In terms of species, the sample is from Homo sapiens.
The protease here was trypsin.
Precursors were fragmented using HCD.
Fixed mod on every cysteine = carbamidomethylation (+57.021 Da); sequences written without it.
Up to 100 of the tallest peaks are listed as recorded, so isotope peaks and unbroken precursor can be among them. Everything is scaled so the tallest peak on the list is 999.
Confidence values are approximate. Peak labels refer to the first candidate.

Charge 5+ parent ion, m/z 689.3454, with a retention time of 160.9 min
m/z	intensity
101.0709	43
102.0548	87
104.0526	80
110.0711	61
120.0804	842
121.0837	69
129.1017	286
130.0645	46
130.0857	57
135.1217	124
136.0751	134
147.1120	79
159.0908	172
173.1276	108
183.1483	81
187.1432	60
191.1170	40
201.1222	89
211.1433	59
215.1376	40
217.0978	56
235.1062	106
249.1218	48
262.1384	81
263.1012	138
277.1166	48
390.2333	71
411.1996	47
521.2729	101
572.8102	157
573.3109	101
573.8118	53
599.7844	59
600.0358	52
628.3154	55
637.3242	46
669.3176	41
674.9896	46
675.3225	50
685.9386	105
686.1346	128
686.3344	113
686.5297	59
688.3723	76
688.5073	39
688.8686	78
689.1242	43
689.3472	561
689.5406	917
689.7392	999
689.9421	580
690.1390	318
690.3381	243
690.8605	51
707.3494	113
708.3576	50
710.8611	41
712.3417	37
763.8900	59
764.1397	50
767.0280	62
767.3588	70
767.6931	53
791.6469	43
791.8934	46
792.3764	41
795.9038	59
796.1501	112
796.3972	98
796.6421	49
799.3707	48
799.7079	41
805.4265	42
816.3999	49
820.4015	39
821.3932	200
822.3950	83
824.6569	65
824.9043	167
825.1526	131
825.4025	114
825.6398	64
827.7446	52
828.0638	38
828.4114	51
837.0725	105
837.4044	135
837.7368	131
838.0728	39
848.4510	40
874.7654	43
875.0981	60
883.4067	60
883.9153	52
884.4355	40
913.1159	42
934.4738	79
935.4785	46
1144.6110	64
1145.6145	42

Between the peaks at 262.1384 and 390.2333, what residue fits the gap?
The residue mass of lysine (K) is 128.0950, which matches the gap of 128.0949.

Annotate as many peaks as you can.
- 147.1120: y1+ +K
- 262.1384: y2+ +D
- 390.2333: y3+ +K
- 521.2729: y4+ +M
- 707.3494: y5+ +W
- 821.3932: y6+ +N
- 411.1996: y6++
- 934.4738: y7+ +L
- 1144.6110: y9+ +PL
- 572.8102: y9++
- 637.3242: y10++ +E
- 710.8611: y11++ +F
- 263.1012: b2+ +FD
- 883.4067: b15++
- 674.9896: b17+++ +KE
- 767.0280: b19+++ +FE
- 799.3707: b20+++ +P
- 837.0725: b21+++ +L
- 874.7654: b22+++ +L
- 129.1017: y1-H2O+
- 130.0857: y1-NH3+
- 235.1062: a2+
- 685.9386: precursor-NH3^5
- 183.1483: PL-CO internal
- 211.1433: PL internal
- 249.1218: EF-CO internal
- 277.1166: EF internal
- 102.0548: imm(E)
- 104.0526: imm(M)
- 120.0804: imm(F)
- 159.0908: imm(W)
- 121.0837: imm(F) iso1
- 573.3109: y9++ iso1
- 573.8118: y9++ iso2
- 675.3225: b17+++ iso1
- 686.1346: precursor-NH3^5 iso1
- 686.3344: precursor-NH3^5 iso2
- 686.5297: precursor-NH3^5 iso3
- 708.3576: y5+ iso1
- 767.3588: b19+++ iso1
- 767.6931: b19+++ iso2
- 799.7079: b20+++ iso1
- 822.3950: y6+ iso1
- 837.4044: b21+++ iso1
- 837.7368: b21+++ iso2
- 838.0728: b21+++ iso3
- 875.0981: b22+++ iso1
- 883.9153: b15++ iso1
- 935.4785: y7+ iso1
- 1145.6145: y9+ iso1

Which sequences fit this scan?
FDESEKTKESREAVEKEFEPLLNWMKDK
Match probability: 99%

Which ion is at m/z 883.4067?
m/z: 883.4067 | Ion: b15++ | Description: the first 15 residues (FDESEKTKESREAVE), charge 2+

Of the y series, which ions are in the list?
y1, y2, y3, y4, y5, y6, y7, y9, y10 and y11.

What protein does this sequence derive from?
Endoplasmin (HSP90B1, P14625), residues 598 to 625.